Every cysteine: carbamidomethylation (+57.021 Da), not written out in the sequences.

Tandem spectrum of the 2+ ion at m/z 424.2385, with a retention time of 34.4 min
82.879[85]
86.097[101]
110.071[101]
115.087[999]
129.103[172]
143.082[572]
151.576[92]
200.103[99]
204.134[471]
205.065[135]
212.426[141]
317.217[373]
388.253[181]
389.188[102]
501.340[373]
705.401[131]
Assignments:
204.13 → y2 +GK
317.22 → y3 +L
388.25 → y4 +A
501.34 → y5 +I
705.40 → y7 +GM[+15.9949]
143.08 → b2 +AA
200.10 → b3 +G
129.10 → y1-H2O
115.09 → a2
205.07 → internal GM[+15.9949]
389.19 → internal AGM[+15.9949]I
86.10 → L/I immonium
Matches:
1) AAGM[+15.9949]IALGK (very high)
Modified residues: oxidation on M4
Molecular formula: C36H66N10O11S
Theoretical neutral mass: 846.4633 Da
Error: -1.0 ppm
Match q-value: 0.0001
Neutral mass: 846.462 Da

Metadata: Organism of origin: Microbacterium sp. Conditions of this sample: strain: Viu2A. Digestion was done with trypsin. MS instrument: Q Exactive HF.